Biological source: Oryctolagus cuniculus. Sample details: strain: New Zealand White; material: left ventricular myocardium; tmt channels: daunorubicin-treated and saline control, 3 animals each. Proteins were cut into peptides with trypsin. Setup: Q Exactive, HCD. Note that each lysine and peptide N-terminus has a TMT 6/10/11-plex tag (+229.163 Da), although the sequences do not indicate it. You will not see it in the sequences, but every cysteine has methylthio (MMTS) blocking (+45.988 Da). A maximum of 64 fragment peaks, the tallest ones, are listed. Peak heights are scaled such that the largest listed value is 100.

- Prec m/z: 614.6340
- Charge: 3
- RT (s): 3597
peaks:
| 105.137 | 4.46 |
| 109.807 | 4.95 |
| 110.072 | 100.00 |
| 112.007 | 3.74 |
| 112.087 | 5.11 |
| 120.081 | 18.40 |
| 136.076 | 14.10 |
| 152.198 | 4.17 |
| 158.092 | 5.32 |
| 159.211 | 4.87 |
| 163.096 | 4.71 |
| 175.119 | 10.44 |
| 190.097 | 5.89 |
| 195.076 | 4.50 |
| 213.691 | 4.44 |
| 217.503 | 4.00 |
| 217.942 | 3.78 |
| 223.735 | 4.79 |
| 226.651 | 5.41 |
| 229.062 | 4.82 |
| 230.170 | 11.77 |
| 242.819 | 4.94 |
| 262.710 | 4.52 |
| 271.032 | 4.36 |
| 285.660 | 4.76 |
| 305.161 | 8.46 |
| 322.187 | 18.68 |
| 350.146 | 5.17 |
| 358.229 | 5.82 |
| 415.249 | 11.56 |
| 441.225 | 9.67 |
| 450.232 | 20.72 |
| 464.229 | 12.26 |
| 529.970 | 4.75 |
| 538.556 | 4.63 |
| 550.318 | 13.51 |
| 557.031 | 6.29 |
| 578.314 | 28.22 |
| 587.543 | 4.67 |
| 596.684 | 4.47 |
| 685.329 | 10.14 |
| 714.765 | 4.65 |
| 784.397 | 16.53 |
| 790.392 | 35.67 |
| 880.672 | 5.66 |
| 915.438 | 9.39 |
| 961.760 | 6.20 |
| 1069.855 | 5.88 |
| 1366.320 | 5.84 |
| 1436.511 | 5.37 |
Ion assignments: 110.072 is imm H; 112.087 is imm R-NH3; 120.081 is imm F; 136.076 is imm Y; 158.092 is y1-NH3; 175.119 is y1; 230.170 is whole tag; 305.161 is y2-NH3; 322.187 is y2; 350.146 is internal-PDH; 358.229 is b1; 415.249 is b2; 464.229 is b6++; 550.318 is a3; 578.314 is b3; 685.329 is y5; 784.397 is y6; 790.392 is b5; 915.438 is y7
Candidate sequences:
  QGYPDHMVFSEFR: 0.99
PTMs: only the fixed ones | Matched intensity: 66% | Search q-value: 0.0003 | Protein: Myosin XVIIIA (MYO18A, A0A5F9D4G0) | Protein positions: 1109-1121 | Taxon: Oryctolagus cuniculus | Measured neutral mass: 1840.880 Da | Residues the ladder does not order: P4-D5, F9-E11